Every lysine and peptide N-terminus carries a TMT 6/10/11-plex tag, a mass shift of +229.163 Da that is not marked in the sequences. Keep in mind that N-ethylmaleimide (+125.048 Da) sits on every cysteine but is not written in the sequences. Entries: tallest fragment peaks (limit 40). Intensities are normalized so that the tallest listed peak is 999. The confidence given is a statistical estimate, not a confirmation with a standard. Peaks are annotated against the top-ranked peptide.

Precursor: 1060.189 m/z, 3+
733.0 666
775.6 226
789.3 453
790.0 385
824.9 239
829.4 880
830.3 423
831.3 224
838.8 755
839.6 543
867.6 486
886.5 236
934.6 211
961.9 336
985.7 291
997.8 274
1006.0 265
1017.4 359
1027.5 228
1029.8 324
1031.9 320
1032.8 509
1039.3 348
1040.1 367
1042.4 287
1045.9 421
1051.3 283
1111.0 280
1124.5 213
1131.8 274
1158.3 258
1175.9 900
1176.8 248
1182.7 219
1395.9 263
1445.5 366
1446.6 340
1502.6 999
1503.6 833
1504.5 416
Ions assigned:
- y12, 1445.5
- y21 2+, 1175.9
- b4, 829.4
- b6, 1027.5
- b10 2+, 733.0
- b11 2+, 789.3
- b12 2+, 838.8
- b13 2+, 867.6
- b15 2+, 997.8
- b19-H2O 2+, 1182.7
- y13 or b24 2+, 1502.6
- b4 isotope, 830.3
- y12 isotope, 1446.6
Possible identities:
#1 QCQDPTGHQDLVGPYSTTVFFISQR 0.90
Mods: only the fixed ones
Monoisotopic mass: 3177.5392 Da
Organism: Mus musculus
Precursor neutral mass: 3177.545 Da
Order not shown by the fragments: Q1-D4, P5-T6, G7-D10, P14-Y15, S16-R25

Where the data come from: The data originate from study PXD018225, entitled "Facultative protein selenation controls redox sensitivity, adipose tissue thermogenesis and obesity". Derived from Mus musculus. Tissue homogenized with TCEP and iodoacetamide or NEM alkylation, LysC/trypsin digestion, C18 SPE; nanoLC C18 180 min gradient, data-dependent MS/MS on Orbitrap (Fusion/Velos), some experiments with TMT SPS-MS3 quantitation. The proteins were cleaved with trypsin. Measured on LTQ Orbitrap Velos (CID). Fragment m/z values are accurate only to about 0.5.